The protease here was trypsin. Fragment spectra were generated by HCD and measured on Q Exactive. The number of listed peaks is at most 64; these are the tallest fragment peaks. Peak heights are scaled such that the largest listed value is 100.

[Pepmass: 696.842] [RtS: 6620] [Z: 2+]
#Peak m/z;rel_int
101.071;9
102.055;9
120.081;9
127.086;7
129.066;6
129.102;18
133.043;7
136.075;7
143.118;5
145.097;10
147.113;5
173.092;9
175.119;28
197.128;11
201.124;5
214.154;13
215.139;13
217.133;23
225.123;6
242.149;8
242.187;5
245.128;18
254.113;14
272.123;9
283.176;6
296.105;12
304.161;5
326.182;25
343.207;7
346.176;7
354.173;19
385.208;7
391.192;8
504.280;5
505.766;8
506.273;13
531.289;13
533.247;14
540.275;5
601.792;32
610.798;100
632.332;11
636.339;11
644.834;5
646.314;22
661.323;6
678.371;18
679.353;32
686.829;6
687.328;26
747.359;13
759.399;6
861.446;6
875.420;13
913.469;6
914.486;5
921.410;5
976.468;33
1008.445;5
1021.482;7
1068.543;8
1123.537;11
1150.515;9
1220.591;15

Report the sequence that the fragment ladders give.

Precursor (2+) at m/z 696.842: neutral mass 1391.669 Da.

From a start of water plus a proton (19.018), the y ions read from the C-terminal end:
y1 175.119: +156.101 = R
y2 304.161: +129.042 = E
y3 391.192: +87.031 = S
y4 504.280: +113.088 = L/I
y5 632.332: +128.052 = Q
y6 747.359: +115.027 = D
y7 875.420: +128.061 = Q
y8 976.468: +101.048 = T
y9 1123.537: +147.069 = F
y10 1220.591: +97.054 = P
From the final y ion to the whole peptide (MH+): 172.09 = maybe A + T; order not shown

Reading from the N-terminal end, the b series starts at a proton (1.007):
b2 173.092: +172.085 = maybe A + T; order not shown
b ion 646.314: +473.222 = a gap, left open

So far the sequence reads [172.085 Da]PFTQDQLSER, with masses in place of the unread parts. Leu and Ile weigh the same, so both are written L.

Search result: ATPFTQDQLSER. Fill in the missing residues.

AT accounts for the 172.085 gap (calc. 172.085).
Whole peptide: calculated 1391.668 Da, measured 1391.669.

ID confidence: firm, 99%
Matched peaks: 175.119 y1, 304.161 y2, 391.192 y3, 504.280 y4, 632.332 y5, 747.359 y6, 875.420 y7, 976.468 y8, 1123.537 y9, 1220.591 y10, 610.798 y10^2, 661.323 y11^2, 173.092 b2, 646.314 b6, 601.792 y10-H2O^2, 145.097 a2, 242.149 a3, 201.124 LS internal, 217.133 PF-CO internal, 245.128 PF internal, 346.176 TPF internal, 101.071 Imm-Q, 102.055 Imm-E, 120.081 Imm-F